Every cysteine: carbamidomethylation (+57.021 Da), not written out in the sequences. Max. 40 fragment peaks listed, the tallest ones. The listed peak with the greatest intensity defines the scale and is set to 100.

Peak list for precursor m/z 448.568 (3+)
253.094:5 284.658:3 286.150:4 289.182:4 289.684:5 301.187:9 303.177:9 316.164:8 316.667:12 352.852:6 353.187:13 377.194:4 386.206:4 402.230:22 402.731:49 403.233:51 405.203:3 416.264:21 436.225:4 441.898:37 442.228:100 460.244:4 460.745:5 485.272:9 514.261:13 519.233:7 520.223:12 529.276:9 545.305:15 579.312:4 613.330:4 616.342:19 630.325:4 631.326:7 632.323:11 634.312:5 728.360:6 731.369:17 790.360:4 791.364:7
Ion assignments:
internal-AELQ: 442.228
y(3): 416.264
y(5): 616.342
y(6): 731.369
y(4): 545.305
b(5): 514.261
y(2): 303.177
b(7): 728.360
y(2)-17: 286.150
y(10)^2: 579.312
b(6): 613.330
b(4): 386.206
Peptide candidates:
  ADKAQVDAELQR	99%
Modified residues: none; Share of listed intensity explained: 40%; Bonds covered: 8 of 11; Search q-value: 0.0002; Protein: 1,4-alpha-glucan branching enzyme GlgB (glgB, Q1D654); Organism: Myxococcus xanthus; Termini: one end was not made by the enzyme; Order not fixed by the main ion series: A1-D2, K3-A4, Q11-R12

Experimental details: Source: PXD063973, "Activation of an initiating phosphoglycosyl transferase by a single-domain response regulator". Derived from Myxococcus xanthus DK 1622. Experimental condition: strain: DK1622 background; material: cells. The enzyme used for digestion was trypsin. Instrument: Orbitrap Exploris 480 (fragmentation by HCD).